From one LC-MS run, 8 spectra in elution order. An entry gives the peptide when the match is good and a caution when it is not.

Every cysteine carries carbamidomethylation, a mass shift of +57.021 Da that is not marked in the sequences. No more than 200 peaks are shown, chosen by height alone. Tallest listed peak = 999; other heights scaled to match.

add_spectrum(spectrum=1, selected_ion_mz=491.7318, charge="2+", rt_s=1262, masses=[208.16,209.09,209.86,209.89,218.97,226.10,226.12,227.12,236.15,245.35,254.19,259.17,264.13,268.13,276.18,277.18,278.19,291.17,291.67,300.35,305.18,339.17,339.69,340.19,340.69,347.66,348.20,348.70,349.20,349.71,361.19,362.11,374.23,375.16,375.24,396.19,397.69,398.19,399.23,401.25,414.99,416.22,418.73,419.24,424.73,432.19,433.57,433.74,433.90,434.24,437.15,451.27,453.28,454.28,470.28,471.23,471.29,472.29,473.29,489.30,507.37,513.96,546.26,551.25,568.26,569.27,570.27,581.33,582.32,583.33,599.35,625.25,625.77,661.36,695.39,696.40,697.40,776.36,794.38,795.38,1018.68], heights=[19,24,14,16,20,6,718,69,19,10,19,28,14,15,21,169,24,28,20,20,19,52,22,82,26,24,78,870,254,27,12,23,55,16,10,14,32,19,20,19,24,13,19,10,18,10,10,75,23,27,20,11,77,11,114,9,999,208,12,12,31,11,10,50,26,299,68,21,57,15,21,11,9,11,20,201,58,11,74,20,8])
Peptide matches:
* STPQPPS[Phospho]GK[Label:2H(4)] - firm, 99%
Explained peaks:
y(2) 208.16
int. PQ 226.12
int. PQ 13C 227.12
y(5)-H3PO4^2 236.15
b(3)-H2O 268.13
y(3)-H3PO4 277.18
y(3)-H3PO4 13C 278.19
y(7)-H3PO4^2 348.70
y(7)-H3PO4^2 13C 349.20
y(7)-H3PO4^2 13C2 349.71
int. PPS[Phospho] 362.11
y(4)-H3PO4 374.23
y(3) 375.16
y(4)-H3PO4 13C 375.24
b(4)-H2O 396.19
y(7)^2 397.69
y(7)^2 13C 398.19
y(8)-H3PO4^2 399.23
y(5)-H3PO4 471.29
y(5)-H3PO4 13C 472.29
y(5)-H3PO4 13C2 473.29
y(5)-H2O 551.25
y(5) 569.27
y(5) 13C 570.27
y(6)-H3PO4 599.35
y(7)-H3PO4 696.40
y(7)-H3PO4 13C 697.40
y(7)-H2O 776.36
y(7) 794.38
y(7) 13C 795.38

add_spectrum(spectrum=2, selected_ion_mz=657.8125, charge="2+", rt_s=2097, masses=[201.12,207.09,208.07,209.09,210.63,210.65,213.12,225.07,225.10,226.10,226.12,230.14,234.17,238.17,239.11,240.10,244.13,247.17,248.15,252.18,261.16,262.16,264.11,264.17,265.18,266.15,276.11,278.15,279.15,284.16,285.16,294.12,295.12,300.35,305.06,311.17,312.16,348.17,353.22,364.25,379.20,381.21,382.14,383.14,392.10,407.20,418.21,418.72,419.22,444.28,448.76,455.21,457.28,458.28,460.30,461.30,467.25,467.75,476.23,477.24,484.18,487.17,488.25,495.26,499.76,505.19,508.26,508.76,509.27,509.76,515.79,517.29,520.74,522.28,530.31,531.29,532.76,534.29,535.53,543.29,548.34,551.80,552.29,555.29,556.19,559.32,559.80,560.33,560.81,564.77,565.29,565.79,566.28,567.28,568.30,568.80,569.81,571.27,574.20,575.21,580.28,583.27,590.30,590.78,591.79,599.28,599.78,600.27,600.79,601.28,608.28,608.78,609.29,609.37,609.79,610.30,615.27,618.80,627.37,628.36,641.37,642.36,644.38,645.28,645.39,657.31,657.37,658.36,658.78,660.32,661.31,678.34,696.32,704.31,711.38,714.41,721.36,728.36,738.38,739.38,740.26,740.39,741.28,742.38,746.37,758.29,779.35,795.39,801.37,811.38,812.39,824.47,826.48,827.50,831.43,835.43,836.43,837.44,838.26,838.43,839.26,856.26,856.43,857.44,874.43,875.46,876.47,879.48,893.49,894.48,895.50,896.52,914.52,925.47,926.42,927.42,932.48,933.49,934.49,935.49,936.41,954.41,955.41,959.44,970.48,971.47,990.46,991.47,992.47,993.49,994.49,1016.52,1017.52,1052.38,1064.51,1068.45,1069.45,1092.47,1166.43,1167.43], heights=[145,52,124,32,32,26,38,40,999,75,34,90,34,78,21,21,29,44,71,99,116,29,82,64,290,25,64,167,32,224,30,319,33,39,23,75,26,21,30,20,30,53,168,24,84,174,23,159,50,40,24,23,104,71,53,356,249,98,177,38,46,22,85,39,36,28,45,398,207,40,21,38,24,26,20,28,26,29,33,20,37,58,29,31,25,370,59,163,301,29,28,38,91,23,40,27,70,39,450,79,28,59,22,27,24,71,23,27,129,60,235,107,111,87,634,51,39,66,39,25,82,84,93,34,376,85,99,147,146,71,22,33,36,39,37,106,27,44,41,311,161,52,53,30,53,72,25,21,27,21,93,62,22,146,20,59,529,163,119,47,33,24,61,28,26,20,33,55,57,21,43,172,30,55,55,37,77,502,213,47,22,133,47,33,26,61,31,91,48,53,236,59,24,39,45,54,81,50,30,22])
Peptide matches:
* SLT[Phospho]PPPSSTESK[Label:2H(4)] - fair, 65%
Explained peaks:
b(2) 201.12
y(2) 238.17
b(3)-H3PO4 284.16
b(3)-H3PO4 13C 285.16
b(4)-H3PO4 381.21
b(3) 382.14
b(3) 13C 383.14
y(8)^2 418.72
y(8)^2 13C 419.22
y(9)^2 467.25
y(9)^2 13C 467.75
y(10)-H3PO4^2 508.76
y(10)-H3PO4^2 13C 509.27
y(10)-H3PO4^2 13C2 509.76
y(5) 555.29
int. PPPSST 567.28
y(7)-H2O 721.36
y(7) 739.38
y(8) 836.43
y(8) 13C 837.44
y(9) 933.49
y(9) 13C 934.49
y(9) 13C2 935.49
y(10)-H3PO4 1016.52
y(10)-H3PO4 13C 1017.52

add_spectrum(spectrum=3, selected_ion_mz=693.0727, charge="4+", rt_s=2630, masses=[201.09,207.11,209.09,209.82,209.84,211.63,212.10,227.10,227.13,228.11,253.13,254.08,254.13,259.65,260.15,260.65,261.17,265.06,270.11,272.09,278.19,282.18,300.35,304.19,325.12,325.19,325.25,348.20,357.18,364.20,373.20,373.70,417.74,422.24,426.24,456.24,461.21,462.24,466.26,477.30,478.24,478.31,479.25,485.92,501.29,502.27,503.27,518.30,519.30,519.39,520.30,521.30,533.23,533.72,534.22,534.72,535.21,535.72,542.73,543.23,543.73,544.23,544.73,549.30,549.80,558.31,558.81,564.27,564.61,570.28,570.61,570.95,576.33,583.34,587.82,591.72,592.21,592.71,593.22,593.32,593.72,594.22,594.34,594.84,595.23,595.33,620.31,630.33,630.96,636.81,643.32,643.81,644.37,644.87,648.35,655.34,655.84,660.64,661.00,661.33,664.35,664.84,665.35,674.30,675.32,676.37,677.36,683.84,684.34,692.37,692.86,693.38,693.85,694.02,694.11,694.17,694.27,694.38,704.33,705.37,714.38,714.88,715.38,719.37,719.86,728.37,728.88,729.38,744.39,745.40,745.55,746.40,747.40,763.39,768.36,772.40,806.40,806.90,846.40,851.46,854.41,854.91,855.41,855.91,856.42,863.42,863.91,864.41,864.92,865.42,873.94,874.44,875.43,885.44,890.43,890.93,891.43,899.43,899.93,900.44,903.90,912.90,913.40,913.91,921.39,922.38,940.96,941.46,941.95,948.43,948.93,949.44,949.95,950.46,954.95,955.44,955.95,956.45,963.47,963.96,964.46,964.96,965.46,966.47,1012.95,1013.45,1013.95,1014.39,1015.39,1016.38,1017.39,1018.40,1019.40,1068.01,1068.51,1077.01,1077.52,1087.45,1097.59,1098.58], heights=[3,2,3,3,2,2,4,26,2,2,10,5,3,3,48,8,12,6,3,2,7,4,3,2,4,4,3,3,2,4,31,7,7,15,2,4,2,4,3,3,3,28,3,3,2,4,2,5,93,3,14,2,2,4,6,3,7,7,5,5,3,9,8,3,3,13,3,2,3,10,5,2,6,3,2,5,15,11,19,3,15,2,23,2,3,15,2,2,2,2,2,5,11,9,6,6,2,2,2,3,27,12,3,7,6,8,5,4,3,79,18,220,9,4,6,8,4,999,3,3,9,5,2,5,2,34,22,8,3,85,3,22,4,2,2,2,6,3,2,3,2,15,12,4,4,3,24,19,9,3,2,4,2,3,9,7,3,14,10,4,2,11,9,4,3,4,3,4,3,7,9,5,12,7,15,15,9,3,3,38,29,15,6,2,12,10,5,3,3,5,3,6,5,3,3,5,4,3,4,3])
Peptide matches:
* R[Label:13C(6)]R[Label:13C(6)]EEGPPPPS[Phospho]PDGASSDAEPEPPSGR[Label:13C(6)] - good, 85%
* R[Label:13C(6)]R[Label:13C(6)]EEGPPPPSPDGAS[Phospho]SDAEPEPPSGR[Label:13C(6)] - speculative, 5%
* R[Label:13C(6)]R[Label:13C(6)]EEGPPPPSPDGASS[Phospho]DAEPEPPSGR[Label:13C(6)] - speculative, 5%
The doubt is over which residue is modified.
Explained peaks (top candidate):
int. AE 201.09
int. EP-H2O 209.09
y(4)^2 211.63
int. EP 227.10
int. EP 13C 228.11
y(5)^2 260.15
y(5)^2 13C 260.65
int. PS[Phospho] 265.06
int. PDG 270.11
y(3) 325.19
b(2) 325.25
y(7)-H2O^2 364.20
y(7)^2 373.20
y(7)^2 13C 373.70
b(7)^2 417.74
y(4) 422.24
b(8)^2 466.26
y(5)-H2O 501.29
y(5)-NH3 502.27
y(5) 519.30
y(5) 13C 520.30
y(5) 13C2 521.30
b(10)-H3PO4^2 549.30
b(10)-H3PO4^2 13C 549.80
b(4) 583.34
y(6)-H2O 630.33
y(6) 648.35
b(12)-H3PO4^2 655.34
b(12)-H3PO4^2 13C 655.84
b(13)-H3PO4^2 683.84
b(13)-H3PO4^2 13C 684.34
b(12)^2 704.33
b(14)-H3PO4^2 719.37
y(7)-NH3 728.37
y(7)-NH3 13C 729.38
y(7) 745.40
y(7) 13C 746.40
y(7) 13C2 747.40
b(14)^2 768.36
b(16)-H3PO4^2 806.40
b(16)-H3PO4^2 13C 806.90
b(16)-H2O^2 846.40
b(17)-H3PO4^2 863.91
b(17)-H3PO4^2 13C 864.41
b(17)-H3PO4^2 13C2 864.92
b(17)-H3PO4^2 13C3 865.42
y(8) 874.44
b(18)-H3PO4^2 899.43
b(18)-H3PO4^2 13C 899.93
b(17)-H2O^2 903.90
b(17)^2 912.90
b(17)^2 13C 913.40
b(17)^2 13C2 913.91
b(18)^2 948.43
b(18)^2 13C 948.93
b(18)^2 13C2 949.44
b(19)-H3PO4^2 963.96
b(19)-H3PO4^2 13C 964.46
b(19)-H3PO4^2 13C2 964.96
b(19)-H3PO4^2 13C3 965.46
b(19)^2 1012.95
b(19)^2 13C 1013.45
b(19)^2 13C2 1013.95
b(21)-H3PO4^2 1077.01
b(21)-H3PO4^2 13C 1077.52
b(10)-H3PO4 1097.59

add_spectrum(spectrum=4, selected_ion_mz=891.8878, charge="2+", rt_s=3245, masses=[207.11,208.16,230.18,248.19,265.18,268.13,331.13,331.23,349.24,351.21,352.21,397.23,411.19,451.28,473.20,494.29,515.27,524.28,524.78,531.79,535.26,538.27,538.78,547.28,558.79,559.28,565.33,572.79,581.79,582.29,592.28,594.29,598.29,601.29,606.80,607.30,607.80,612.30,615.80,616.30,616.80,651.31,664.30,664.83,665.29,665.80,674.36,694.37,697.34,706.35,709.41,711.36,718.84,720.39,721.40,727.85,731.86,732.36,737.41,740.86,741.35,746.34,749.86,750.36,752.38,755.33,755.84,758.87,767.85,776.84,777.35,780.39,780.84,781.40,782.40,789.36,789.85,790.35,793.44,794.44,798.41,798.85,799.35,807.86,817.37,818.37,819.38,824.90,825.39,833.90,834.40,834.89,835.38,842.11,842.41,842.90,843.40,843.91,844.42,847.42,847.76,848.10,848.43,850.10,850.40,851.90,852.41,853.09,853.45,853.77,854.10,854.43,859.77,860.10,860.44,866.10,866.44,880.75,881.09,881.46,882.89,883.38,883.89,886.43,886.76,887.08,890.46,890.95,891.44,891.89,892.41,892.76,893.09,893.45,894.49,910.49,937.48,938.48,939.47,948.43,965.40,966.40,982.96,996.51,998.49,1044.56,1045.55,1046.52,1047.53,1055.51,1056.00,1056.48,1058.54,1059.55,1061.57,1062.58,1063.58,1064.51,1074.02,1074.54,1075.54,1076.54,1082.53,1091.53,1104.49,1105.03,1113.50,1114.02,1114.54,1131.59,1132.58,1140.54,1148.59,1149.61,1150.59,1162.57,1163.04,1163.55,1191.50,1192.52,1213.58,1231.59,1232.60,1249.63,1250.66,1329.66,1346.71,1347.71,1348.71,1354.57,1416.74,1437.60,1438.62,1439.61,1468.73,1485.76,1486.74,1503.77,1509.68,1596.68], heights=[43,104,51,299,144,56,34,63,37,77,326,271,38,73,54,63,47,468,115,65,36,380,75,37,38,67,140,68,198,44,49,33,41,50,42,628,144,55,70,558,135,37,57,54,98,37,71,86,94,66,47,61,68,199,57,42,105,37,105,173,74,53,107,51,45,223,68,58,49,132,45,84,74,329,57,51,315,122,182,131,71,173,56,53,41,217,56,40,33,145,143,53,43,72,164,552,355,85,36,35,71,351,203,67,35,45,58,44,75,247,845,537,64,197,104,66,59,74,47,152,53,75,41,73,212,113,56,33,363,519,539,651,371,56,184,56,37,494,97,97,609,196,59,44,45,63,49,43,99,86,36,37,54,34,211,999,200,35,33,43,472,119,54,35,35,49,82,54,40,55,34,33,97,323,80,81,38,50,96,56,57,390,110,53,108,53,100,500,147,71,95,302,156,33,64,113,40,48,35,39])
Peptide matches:
* NR[Label:13C(6)]EEEWDPEYT[Phospho]PK[Label:2H(4)] - tentative, 50%
Explained peaks:
y(2)-H2O 230.18
y(2) 248.19
y(3)-H3PO4 331.23
y(4)-H3PO4 494.29
b(4) 535.26
b(5) 664.30
y(6)-H3PO4 720.39
y(6)-H3PO4 13C 721.40
y(6) 818.37
precursor-H3PO4^2 842.90
precursor-H3PO4^2 13C 843.40
precursor-H3PO4^2 13C2 843.91
precursor-NH3^2 883.38
b(7) 965.40
b(7) 13C 966.40
b(9) 1191.50
b(10) 1354.57
b(11)-H3PO4 1437.60
b(11)-H3PO4 13C 1438.62
b(11)-H3PO4 13C2 1439.61

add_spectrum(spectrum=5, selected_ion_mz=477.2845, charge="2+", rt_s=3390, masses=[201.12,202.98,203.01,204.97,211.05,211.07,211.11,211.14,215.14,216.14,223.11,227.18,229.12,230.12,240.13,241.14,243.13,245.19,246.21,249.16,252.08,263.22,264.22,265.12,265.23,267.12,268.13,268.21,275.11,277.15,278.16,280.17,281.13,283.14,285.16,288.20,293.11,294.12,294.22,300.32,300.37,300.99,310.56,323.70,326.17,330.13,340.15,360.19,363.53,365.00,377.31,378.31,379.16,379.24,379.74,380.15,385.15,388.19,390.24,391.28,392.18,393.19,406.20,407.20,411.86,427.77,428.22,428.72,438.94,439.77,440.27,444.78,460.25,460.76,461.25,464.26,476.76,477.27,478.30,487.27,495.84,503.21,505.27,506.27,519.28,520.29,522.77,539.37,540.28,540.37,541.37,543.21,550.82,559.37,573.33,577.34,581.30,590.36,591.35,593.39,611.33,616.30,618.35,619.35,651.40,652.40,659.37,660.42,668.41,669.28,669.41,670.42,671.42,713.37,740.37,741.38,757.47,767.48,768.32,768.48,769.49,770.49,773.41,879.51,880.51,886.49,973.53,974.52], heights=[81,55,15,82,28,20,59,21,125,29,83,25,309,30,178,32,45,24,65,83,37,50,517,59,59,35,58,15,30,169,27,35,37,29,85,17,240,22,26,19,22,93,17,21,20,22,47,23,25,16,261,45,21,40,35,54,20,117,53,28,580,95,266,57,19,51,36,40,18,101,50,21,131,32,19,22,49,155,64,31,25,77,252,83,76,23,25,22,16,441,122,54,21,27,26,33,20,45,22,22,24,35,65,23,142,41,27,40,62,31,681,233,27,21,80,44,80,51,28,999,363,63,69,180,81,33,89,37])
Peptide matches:
* GQVEYLLK[Label:2H(4)] - firm, 99%
Explained peaks:
y(2)-H2O 246.21
y(2) 264.22
y(2) 13C 265.23
b(3)-NH3 268.13
b(3) 285.16
y(3) 377.31
y(3) 13C 378.31
int. EYL-H2O 388.19
int. YLL 390.24
int. VEY 392.18
int. VEY 13C 393.19
int. EYL 406.20
int. EYL 13C 407.20
y(7)-H2O^2 439.77
y(7)-H2O^2 13C 440.27
int. VEYL 505.27
int. VEYL 13C 506.27
int. EYLL 519.28
int. EYLL 13C 520.29
y(4) 540.37
y(4) 13C 541.37
y(5)-H2O 651.40
y(5)-H2O 13C 652.40
y(5) 669.41
y(5) 13C 670.42
y(5) 13C2 671.42
y(6) 768.48
y(6) 13C 769.49
y(6) 13C2 770.49
y(7)-NH3 879.51

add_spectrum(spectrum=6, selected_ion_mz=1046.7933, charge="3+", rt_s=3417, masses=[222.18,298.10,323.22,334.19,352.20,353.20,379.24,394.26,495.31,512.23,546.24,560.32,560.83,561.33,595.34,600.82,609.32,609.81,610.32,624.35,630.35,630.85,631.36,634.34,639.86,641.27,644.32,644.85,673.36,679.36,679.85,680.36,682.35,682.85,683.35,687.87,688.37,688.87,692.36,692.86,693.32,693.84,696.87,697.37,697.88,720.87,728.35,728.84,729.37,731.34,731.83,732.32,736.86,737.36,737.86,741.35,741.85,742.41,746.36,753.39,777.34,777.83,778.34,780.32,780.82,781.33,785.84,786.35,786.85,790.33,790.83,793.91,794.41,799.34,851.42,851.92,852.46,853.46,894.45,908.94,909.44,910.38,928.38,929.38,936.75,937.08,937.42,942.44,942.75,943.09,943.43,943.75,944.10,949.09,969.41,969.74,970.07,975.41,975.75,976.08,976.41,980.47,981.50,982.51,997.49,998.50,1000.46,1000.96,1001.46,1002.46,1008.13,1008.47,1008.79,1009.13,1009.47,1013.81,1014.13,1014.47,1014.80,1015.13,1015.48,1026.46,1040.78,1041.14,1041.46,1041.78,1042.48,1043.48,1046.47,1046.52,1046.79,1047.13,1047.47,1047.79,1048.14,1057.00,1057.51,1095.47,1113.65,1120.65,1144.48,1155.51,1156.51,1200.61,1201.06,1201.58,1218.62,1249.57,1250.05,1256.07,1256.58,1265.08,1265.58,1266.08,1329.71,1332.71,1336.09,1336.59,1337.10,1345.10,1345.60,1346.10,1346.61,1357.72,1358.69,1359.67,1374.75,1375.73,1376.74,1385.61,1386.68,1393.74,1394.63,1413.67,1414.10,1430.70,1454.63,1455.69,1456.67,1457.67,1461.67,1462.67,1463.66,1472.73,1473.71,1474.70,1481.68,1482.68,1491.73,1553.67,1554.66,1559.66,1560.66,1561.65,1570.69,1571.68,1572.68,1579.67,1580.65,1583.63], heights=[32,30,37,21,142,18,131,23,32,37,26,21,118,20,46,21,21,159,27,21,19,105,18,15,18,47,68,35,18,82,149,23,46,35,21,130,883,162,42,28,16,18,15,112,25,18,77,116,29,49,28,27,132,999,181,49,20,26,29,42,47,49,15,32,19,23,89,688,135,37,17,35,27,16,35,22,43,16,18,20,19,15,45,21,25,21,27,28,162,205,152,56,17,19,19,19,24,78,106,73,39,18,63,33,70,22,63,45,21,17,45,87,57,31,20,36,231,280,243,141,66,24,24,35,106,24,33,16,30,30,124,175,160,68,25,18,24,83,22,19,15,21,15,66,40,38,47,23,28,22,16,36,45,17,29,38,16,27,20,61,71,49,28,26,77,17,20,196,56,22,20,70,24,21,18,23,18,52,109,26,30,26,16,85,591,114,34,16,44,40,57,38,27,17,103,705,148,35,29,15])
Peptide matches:
* TLHCEGTEINS[Phospho]DDEQESK[Label:2H(4)]EVEETATAK[Label:2H(4)] - good, 90%
Explained peaks:
y(2) 222.18
y(3) 323.22
b(3)-H2O 334.19
b(3) 352.20
b(3) 13C 353.20
y(4) 394.26
y(5) 495.31
b(4) 512.23
y(11)^2 600.82
y(6) 624.35
b(5) 641.27
y(13)-NH3^2 720.87
y(7) 753.39
y(14)^2 793.91
y(14)^2 13C 794.41
b(7) 799.34
y(15)^2 851.42
y(15)^2 13C 851.92
y(8) 852.46
y(8) 13C 853.46
y(16)^2 908.94
y(16)^2 13C 909.44
b(8)-H2O 910.38
b(8) 928.38
b(8) 13C 929.38
y(25)^3 975.41
y(25)^3 13C 975.75
y(25)^3 13C2 976.08
y(25)^3 13C3 976.41
y(9) 981.50
y(9) 13C 982.51
y(18)-H3PO4^2 1000.46
y(18)-H3PO4^2 13C 1000.96
y(18)-H3PO4^2 13C2 1001.46
precursor-H3PO4^3 1014.13
precursor-H3PO4^3 13C 1014.47
precursor-H3PO4^3 13C2 1014.80
precursor-H3PO4^3 13C3 1015.13
precursor-H2O^3 1040.78
b(9) 1041.46
b(9) 13C 1042.48
b(9) 13C2 1043.48
precursor^3 1046.79
precursor^3 13C 1047.13
precursor^3 13C2 1047.47
precursor^3 13C3 1047.79
y(19)-H3PO4^2 1057.00
y(19)-H3PO4^2 13C 1057.51
b(20)-H3PO4^2 1144.48
b(10) 1155.51
b(10) 13C 1156.51
y(22)^2 1249.57
y(23)-H3PO4^2 1265.08
y(23)-H3PO4^2 13C 1265.58
y(23)-H3PO4^2 13C2 1266.08
y(12) 1329.71
y(24)-H3PO4^2 1345.10
y(24)-H3PO4^2 13C 1345.60
y(24)-H3PO4^2 13C2 1346.10
y(24)-H3PO4^2 13C3 1346.61
b(14)-H3PO4 1583.63

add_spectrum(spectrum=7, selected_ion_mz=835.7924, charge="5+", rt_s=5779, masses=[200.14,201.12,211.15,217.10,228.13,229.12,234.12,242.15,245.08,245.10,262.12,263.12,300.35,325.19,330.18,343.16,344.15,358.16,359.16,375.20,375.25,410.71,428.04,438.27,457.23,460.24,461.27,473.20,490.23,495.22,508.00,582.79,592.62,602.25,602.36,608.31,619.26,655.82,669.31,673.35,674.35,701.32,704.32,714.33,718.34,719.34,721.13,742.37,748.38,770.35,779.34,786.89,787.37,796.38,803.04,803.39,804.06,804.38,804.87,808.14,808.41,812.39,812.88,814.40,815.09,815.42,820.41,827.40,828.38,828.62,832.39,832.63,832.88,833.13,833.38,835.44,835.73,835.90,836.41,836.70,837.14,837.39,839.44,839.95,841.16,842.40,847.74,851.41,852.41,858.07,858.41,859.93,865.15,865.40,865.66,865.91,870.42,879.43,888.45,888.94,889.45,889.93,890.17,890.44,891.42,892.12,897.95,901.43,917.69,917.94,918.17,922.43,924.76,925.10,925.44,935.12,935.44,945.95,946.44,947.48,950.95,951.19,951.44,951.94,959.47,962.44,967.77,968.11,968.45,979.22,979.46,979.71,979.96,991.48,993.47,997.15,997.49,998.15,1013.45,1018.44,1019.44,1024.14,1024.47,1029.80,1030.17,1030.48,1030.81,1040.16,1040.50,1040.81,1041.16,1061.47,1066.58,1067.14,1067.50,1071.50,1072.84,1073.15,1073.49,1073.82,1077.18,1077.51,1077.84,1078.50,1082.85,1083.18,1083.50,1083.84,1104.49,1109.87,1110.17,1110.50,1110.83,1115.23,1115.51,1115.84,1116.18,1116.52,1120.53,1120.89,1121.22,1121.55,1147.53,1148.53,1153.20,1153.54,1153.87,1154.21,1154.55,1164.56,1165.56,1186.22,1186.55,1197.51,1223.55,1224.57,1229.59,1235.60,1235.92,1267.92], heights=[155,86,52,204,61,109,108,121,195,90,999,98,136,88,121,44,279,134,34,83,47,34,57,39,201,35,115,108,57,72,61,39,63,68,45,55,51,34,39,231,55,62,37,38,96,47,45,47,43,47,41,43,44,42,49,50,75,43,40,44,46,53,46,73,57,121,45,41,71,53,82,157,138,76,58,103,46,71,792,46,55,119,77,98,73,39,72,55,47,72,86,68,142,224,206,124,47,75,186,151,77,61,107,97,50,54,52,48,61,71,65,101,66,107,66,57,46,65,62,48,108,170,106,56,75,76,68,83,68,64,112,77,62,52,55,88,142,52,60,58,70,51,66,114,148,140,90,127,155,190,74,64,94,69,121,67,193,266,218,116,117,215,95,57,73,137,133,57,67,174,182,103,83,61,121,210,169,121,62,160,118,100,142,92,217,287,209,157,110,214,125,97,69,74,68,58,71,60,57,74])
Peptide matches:
* FNIDEVLQEWEAEHGKEETN[Deamidated]GPSNQKPVKS[Phospho]PDNSIK - good, 85%
Explained peaks:
a(2) 234.12
b(2)-NH3 245.10
b(2) 262.12
b(2) 13C 263.12
int. DEV 344.15
int. IDE 358.16
int. IDE 13C 359.16
b(3) 375.20
int. IDEV 457.23
y(4) 461.27
b(4)-NH3 473.20
b(4) 490.23
y(10)^2 582.79
y(16)^3 592.62
b(5)-NH3 602.25
b(5) 619.26
y(6) 673.35
y(6) 13C 674.35
b(6)-NH3 701.32
b(6) 718.34
b(6) 13C 719.34
y(7)-H3PO4 742.37
y(22)^3 812.39
b(7)-NH3 814.40
precursor-NH3^5 832.39
y(16)-H3PO4^2 839.44
y(15)-NH3^2 851.41
y(23)^3 858.07
y(23)^3 13C 858.41
y(15)^2 859.93
y(16)-H2O^2 879.43
y(16)^2 888.45
y(16)^2 13C 888.94
y(16)^2 13C2 889.45
y(25)^3 924.76
y(17)^2 945.95
y(18)-H3PO4^2 947.48
y(8)-NH3 951.44
b(8) 959.47
y(26)^3 967.77
y(26)^3 13C 968.11
y(26)^3 13C2 968.45
y(27)^3 1029.80
y(10)-H3PO4 1066.58
y(9) 1067.50
b(9)-NH3 1071.50
b(18)-H2O^2 1083.50
y(29)^3 1115.51
y(29)^3 13C 1115.84
y(29)^3 13C2 1116.18
y(29)^3 13C3 1116.52
y(10)-NH3 1147.53
y(10)-NH3 13C 1148.53
y(30)^3 1153.20
y(30)^3 13C 1153.54
y(30)^3 13C2 1153.87
y(30)^3 13C3 1154.21
y(10) 1164.56
y(10) 13C 1165.56
y(31)^3 1186.22
y(31)^3 13C 1186.55

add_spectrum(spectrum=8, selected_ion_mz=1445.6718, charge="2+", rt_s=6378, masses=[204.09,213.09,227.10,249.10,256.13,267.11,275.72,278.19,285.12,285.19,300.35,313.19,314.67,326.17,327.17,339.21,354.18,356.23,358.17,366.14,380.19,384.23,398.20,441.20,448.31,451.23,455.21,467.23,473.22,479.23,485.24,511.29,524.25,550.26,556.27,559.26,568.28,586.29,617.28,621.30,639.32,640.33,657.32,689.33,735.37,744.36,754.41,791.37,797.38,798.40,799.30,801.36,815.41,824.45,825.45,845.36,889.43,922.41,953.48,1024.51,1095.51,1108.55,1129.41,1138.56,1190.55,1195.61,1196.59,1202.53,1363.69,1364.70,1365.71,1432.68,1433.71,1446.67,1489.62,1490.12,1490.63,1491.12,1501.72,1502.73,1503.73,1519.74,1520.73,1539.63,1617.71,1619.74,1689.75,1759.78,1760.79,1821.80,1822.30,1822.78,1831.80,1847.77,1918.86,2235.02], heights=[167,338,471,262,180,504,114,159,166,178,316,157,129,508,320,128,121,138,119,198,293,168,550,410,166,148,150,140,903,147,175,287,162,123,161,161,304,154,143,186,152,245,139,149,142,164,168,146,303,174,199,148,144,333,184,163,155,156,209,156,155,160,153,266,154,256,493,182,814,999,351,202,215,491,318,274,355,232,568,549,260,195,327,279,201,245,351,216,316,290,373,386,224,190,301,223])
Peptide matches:
* STAPSAAASASASAAASS[Phospho]PAGGGAEALELLEH - tentative, 60%
* STAPSAAASASASAAAS[Phospho]SPAGGGAEALELLEH - speculative, 25%
The doubt is over which residue is modified.
Explained peaks (top candidate):
int. APS 256.13
y(2)-H2O 267.11
y(2) 285.12
y(3)-H2O 380.19
y(3) 398.20
y(4) 511.29
b(7)-H2O 568.28
b(7) 586.29
b(8)-H2O 639.32
y(5) 640.33
b(8) 657.32
b(9) 744.36
b(10)-H2O 797.38
y(7) 824.45
y(7) 13C 825.45
y(8) 953.48
y(11) 1138.56
y(12) 1195.61
y(14) 1363.69
y(14) 13C 1364.70
y(14) 13C2 1365.71
y(15)-H3PO4 1432.68
y(16)-H3PO4 1519.74
y(16)-H3PO4 13C 1520.73
y(16) 1617.71
y(18) 1759.78
y(18) 13C 1760.79

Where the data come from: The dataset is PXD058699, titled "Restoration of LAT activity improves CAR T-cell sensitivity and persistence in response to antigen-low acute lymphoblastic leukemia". Biological source: Homo sapiens. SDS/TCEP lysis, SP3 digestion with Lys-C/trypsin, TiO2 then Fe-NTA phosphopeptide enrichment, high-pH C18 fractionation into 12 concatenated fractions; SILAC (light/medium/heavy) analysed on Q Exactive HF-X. Enzyme: trypsin. Instrument: Q Exactive HF-X, HCD.